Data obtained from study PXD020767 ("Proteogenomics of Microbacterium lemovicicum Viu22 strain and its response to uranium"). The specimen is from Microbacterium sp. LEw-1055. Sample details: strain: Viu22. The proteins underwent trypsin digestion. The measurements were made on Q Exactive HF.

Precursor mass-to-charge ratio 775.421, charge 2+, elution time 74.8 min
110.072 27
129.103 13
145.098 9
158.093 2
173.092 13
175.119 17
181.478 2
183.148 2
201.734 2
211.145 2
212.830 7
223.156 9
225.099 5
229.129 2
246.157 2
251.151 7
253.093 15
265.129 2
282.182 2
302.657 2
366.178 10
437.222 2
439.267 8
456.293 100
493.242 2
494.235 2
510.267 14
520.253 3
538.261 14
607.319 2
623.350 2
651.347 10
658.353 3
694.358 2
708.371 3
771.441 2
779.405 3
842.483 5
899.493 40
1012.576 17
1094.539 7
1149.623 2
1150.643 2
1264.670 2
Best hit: TAIDHLGAISDPLAR
Probability: 99%
Modified residues: none
Molecular formula: C67H112N20O22
Intensity explained: 90%
Backbone bonds with an ion: 11 of 14
Neutral mass: 1548.827 Da
Residues whose order the peaks leave open: T1-A2, S10-D11, P12-L13
Fragment annotation:
mz,ion
110.072,H immonium
145.098,a2+
158.093,y1-NH3+
173.092,b2+
175.119,y1+
183.148,internal-PL-CO
211.145,internal-PL
223.156,internal-HL-CO
225.099,internal-DH-CO
229.129,y2-NH3+
246.157,y2+
251.151,internal-HL
253.093,internal-DH
282.182,internal-PLA
366.178,internal-IDH
439.267,y4-NH3+
456.293,y4+
510.267,a5+
520.253,b5-H2O+
538.261,b5+
623.350,a6+
651.347,b6+
658.353,y6+
708.371,b7+
771.441,y7+
779.405,b8+
842.483,y8+
899.493,y9+
1012.576,y10+
1094.539,b11+
1149.623,y11+
1264.670,y12+